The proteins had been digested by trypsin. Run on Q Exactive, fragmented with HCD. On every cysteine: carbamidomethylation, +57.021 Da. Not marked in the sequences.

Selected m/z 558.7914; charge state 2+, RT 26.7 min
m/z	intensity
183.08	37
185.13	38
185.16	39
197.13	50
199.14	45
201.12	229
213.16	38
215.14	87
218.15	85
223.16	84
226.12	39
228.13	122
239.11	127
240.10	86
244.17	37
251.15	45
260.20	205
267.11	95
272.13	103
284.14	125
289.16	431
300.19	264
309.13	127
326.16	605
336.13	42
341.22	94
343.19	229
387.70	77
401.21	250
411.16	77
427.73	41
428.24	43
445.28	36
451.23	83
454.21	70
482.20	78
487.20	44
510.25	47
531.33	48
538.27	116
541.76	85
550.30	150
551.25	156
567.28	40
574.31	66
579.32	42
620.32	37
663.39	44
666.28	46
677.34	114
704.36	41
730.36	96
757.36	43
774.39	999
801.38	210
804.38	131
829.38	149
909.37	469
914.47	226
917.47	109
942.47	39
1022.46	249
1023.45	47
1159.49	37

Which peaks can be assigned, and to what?
326.16 is b2-NH3; 343.19 is b2; 387.70 is y7^2+; 487.20 is internal PGTCA; 620.32 is y5; 677.34 is y6; 757.36 is y7-NH3; 774.39 is y7; 801.38 is a7; 829.38 is b7; 914.47 is a8; 942.47 is b8

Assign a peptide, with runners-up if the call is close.
WRPGTCAIR (0.99)

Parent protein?
Histone H3 (LMXM_16_0570, E9AQL5), residues 36 to 44; the same sequence is also encoded elsewhere (other genes: 1).